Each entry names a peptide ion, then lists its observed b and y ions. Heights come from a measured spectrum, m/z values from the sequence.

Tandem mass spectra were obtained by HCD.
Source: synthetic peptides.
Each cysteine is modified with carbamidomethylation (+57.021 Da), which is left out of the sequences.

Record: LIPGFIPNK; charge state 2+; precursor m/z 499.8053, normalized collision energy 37
147.113	100	y1
227.175	70	b2
261.156	100	y2
358.208	999	y3
386.721	300	y7(2+)
471.293	80	y4
618.361	50	y5
675.382	250	y6
772.435	150	y7

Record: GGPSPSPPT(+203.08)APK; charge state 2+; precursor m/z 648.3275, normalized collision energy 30
115.050	10	b2
147.113	50	y1
212.103	310	b3
244.166	589	y2
299.135	999	b4
315.203	140	y3
396.188	110	b5
483.220	230	b6
499.264	220	y8(2+)
580.273	70	b7
591.306	110	y10(2+)
900.467	70	y7
997.520	789	y8
1084.552	120	y9

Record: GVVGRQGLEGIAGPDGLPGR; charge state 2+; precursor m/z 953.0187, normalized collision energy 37
157.097	10	b2
175.119	60	y1
256.166	20	b3
329.193	140	y3
442.277	20	y4
469.288	50	b5
499.299	629	y5
614.326	10	y6
711.378	20	y7
767.452	20	b8
768.400	60	y8
825.440	10	y17(2+)
839.437	80	y9
896.495	90	b9
952.521	40	y10
953.516	999	b10
1009.543	100	y11
1066.600	30	b11
1137.637	50	b12
1138.585	50	y12
1194.659	40	b13
1251.669	20	y13
1308.691	60	y14
1406.739	310	b15
1436.749	40	y15
1463.760	30	b16
1576.844	40	b17
1730.918	20	b19

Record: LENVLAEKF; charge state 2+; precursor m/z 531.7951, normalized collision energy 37
166.086	130	y1
243.134	999	b2
294.181	929	y2
357.177	639	b3
423.224	330	y3
456.245	160	b4
494.261	470	y4
607.345	559	y5
706.413	100	y6
820.456	350	y7
949.499	170	y8

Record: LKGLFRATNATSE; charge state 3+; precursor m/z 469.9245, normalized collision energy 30
148.060	999	y1
235.092	959	y2
242.186	170	b2
299.208	40	b3
336.140	20	y3
444.277	40	b8(2+)
501.298	310	b9(2+)
536.817	320	b10(2+)
587.341	200	b11(2+)
630.857	60	b12(2+)
715.461	20	b6
887.546	20	b8
1072.626	60	b10

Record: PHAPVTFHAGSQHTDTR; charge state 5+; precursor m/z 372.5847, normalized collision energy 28
175.119	60	y1
202.108	30	b4(2+)
235.119	999	b2
276.167	989	y2
306.156	519	b3
315.154	90	y5(2+)
370.508	370	y10(3+)
391.194	90	y3
403.209	90	b4
419.530	70	y11(3+)
422.699	30	y7(2+)
451.210	120	y8(2+)
453.213	130	y12(3+)
486.236	20	y13(3+)
486.728	210	y9(2+)
492.241	270	y4
502.277	40	b5
555.258	240	y10(2+)
628.792	20	y11(2+)
629.300	180	y5
757.359	20	y6
844.391	20	y7
901.412	100	y8
972.449	60	y9

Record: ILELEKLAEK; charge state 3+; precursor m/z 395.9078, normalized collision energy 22
147.113	30	y1
227.175	100	b2
347.193	30	y3
356.218	20	b3
415.753	90	y7(2+)
460.277	40	y4
480.274	519	y8(2+)
536.816	999	y9(2+)
588.372	30	y5
717.414	40	y6
830.498	50	y7

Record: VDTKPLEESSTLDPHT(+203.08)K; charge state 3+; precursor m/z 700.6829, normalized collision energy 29
147.113	40	y1
215.103	230	b2
316.150	260	b3
444.245	170	b4
685.352	80	y4
783.425	210	b7
825.404	220	b15(2+)
912.467	170	b8
913.463	150	y6
999.499	80	b9
1188.574	50	y9
1415.690	999	b13

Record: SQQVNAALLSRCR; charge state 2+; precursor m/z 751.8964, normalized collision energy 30
175.119	539	y1
216.098	849	b2
335.150	200	y2
344.156	999	b3
438.248	50	y7(2+)
443.225	360	b4
473.766	90	y8(2+)
530.788	80	y9(2+)
578.283	200	y4
580.322	300	y10(2+)
628.305	230	b6
644.351	619	y11(2+)
691.367	230	y5
699.342	240	b7
804.451	180	y6
812.426	60	b8
875.488	230	y7
946.525	90	y8
1060.568	360	y9
1159.636	190	y10
1168.643	90	b11
1287.695	60	y11
1328.674	190	b12

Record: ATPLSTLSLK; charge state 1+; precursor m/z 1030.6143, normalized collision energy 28
347.229	240	y3
383.229	130	b4
460.313	230	y4
561.361	240	y5
571.309	90	b6
648.393	410	y6
684.393	190	b7
771.425	240	b8
858.529	999	y8
884.509	70	b9

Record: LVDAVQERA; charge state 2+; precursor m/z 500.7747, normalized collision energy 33
213.160	240	b2
246.156	50	y2
328.187	130	b3
375.199	50	y3
399.224	50	b4
503.257	200	y4
602.326	170	y5
673.363	240	y6
788.390	999	y7
887.458	110	y8

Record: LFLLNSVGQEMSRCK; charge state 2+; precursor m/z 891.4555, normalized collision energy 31
147.113	40	y1
261.160	999	b2
307.143	80	y2
374.244	719	b3
463.245	70	y3
487.328	80	b4
498.223	30	y8(2+)
550.277	110	y4
591.274	40	y10(2+)
601.371	40	b5
648.295	220	y11(2+)
681.317	140	y5
688.403	40	b6
704.837	330	y12(2+)
738.387	20	b13(2+)
761.379	500	y13(2+)
810.360	150	y6
818.403	30	b14(2+)
834.913	160	y14(2+)
938.418	100	y7
995.440	969	y8
1094.508	340	y9
1181.540	440	y10
1295.583	649	y11
1408.667	300	y12
1521.751	130	y13